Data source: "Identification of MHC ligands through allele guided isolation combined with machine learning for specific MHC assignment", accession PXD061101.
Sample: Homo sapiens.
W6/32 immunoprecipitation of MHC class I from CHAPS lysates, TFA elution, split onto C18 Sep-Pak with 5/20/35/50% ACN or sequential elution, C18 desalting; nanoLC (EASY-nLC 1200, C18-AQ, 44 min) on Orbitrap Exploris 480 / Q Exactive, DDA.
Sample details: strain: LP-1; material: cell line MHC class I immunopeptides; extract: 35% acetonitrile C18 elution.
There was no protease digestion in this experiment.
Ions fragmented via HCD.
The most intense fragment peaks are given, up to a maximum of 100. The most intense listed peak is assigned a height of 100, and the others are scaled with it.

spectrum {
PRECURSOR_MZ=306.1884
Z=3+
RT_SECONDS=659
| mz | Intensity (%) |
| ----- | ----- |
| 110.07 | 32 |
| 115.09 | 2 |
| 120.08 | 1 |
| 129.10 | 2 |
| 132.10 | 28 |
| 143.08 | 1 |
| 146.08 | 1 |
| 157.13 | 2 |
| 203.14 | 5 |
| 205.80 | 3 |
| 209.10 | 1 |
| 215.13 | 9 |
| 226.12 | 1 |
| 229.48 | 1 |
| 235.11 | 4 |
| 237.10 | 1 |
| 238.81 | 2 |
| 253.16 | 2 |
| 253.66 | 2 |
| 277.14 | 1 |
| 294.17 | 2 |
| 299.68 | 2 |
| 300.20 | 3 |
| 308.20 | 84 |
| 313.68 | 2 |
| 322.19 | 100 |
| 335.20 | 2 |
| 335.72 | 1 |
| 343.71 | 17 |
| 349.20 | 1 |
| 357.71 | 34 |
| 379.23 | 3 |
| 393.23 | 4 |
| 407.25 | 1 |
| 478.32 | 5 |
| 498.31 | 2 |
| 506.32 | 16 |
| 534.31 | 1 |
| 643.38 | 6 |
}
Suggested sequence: HRLVHAAL (prob. 0.99)
Modified residues: none; Calculated mass: 915.5403 Da; Error: +3.4 ppm; Explained intensity: 63%; Cleavages seen: 6 of 7; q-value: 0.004; From protein: BolA-like protein 1 (BOLA1, Q9Y3E2); Protein positions: 86-93; Organism: Homo sapiens; Measured neutral mass: 915.543 Da
Annotation: 132.10 [y1]; 203.14 [y2]; 294.17 [b2]; 407.25 [b3]; 506.32 [b4]; 253.66 [b4^2]; 643.38 [b5]; 322.19 [b5^2]; 357.71 [b6^2]; 393.23 [b7^2]; 277.14 [b2-NH3]; 313.68 [b5-NH3^2]; 349.20 [b6-NH3^2]; 478.32 [a4]; 115.09 [int(AA-CO)]; 143.08 [int(AA)]; 209.10 [int(HA)]; 110.07 [imm. H]